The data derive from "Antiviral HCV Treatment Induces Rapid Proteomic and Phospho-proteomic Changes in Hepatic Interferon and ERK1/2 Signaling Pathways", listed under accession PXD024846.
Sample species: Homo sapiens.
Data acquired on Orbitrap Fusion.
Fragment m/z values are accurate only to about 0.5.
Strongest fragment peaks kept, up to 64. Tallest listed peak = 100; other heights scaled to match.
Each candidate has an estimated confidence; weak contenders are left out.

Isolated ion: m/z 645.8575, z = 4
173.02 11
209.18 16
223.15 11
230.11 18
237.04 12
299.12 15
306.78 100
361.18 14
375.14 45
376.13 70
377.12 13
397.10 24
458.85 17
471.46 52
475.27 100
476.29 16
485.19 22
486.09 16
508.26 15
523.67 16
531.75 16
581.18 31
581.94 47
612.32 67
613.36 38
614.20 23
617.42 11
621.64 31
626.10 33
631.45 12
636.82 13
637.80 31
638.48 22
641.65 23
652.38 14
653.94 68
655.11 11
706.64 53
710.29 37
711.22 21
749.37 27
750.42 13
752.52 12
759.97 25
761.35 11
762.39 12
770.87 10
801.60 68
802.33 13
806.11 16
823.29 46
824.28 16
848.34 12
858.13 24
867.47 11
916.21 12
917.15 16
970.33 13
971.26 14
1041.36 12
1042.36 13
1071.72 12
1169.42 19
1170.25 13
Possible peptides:
#1 (+229.16)-S(+79.97)PSELFAQHIVTIVHHVK(+229.16) 98%
Modifications: a TMT 6/10/11-plex tag on the N-terminus, phosphorylation on S1 and a TMT 6/10/11-plex tag on K18
Elemental formula: C110[13C]8H189N28[15N]2O32P
Mass error: -0.8 ppm
Explained intensity: 60%
From protein: Thyroid hormone receptor-associated protein 3 (THRAP3, Q9Y2W1)
Location: 622-639
Organism: Homo sapiens
Order not shown by the fragments: P2-S3, E4-L5, I10-V11, T12-I13
Assigned peaks:
  376.13 y1
  475.27 y2
  612.32 y3
  306.78 y3++
  749.37 y4
  375.14 y4++
  848.34 y5
  637.80 y9++
  706.64 y10++
  471.46 y10+++
  770.87 y11++
  806.11 y12++
  397.10 b1
  581.18 b3
  823.29 b5
  970.33 b6
  1041.36 b7
  1169.42 b8
  653.94 b9++
  759.97 b11++
  531.75 y7++ or y12-H2O+++
  710.29 b10++ or b4
  761.35 b12-H3PO4++ or y11-H2O++
  621.64 precursor-H3PO4++++
  377.12 y1 iso1
  476.29 y2 iso1
  750.42 y4 iso1
  824.28 b5 iso1
  1170.25 b8 iso1